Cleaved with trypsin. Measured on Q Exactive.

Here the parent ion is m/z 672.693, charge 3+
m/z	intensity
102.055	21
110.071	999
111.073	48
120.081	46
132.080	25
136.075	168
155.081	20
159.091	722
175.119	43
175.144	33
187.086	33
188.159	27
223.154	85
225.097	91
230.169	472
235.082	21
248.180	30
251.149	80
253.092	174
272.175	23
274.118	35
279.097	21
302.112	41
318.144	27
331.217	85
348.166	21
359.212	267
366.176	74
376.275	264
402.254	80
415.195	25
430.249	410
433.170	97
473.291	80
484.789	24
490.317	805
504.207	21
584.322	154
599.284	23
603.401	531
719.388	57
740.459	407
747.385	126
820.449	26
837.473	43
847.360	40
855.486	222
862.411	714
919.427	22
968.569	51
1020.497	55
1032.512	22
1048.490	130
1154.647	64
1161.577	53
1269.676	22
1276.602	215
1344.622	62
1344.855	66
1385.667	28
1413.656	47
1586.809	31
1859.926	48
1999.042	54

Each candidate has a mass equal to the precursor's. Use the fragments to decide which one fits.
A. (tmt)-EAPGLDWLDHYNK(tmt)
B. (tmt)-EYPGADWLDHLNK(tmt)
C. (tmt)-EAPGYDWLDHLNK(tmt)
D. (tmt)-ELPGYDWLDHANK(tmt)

Answer: C
b and y ions matched to peaks: 6 for A, 16 for B, 19 for C and 3 for D.

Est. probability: 99%
Explained peaks: 102.055 is Imm-E | 110.071 is Imm-H | 111.073 is Imm-H 13C | 136.075 is Imm-Y | 155.081 is internal-PG | 159.091 is Imm-W | 223.154 is internal-HL-CO | 225.097 is internal-DH-CO | 230.169 is tag ion | 251.149 is internal-HL | 253.092 is internal-DH | 274.118 is internal-DW-CO | 279.097 is internal-YD | 302.112 is internal-DW | 318.144 is internal-PGY | 331.217 is a1 | 359.212 is b1 | 366.176 is internal-LDH | 376.275 is y1 | 402.254 is a2 | 415.195 is internal-DWL | 430.249 is b2 | 433.170 is internal-PGYD | 473.291 is y2-NH3 | 484.789 is y6(2+) | 490.317 is y2 | 584.322 is b4 | 603.401 is y3 | 719.388 is a5 | 740.459 is y4 | 747.385 is b5 | 837.473 is y5-H2O | 855.486 is y5 | 862.411 is b6 | 968.569 is y6 | 1020.497 is a7 | 1048.490 is b7 | 1154.647 is y7 | 1161.577 is b8 | 1269.676 is y8 | 1276.602 is b9 | 1385.667 is a10 | 1413.656 is b10 | 1586.809 is y11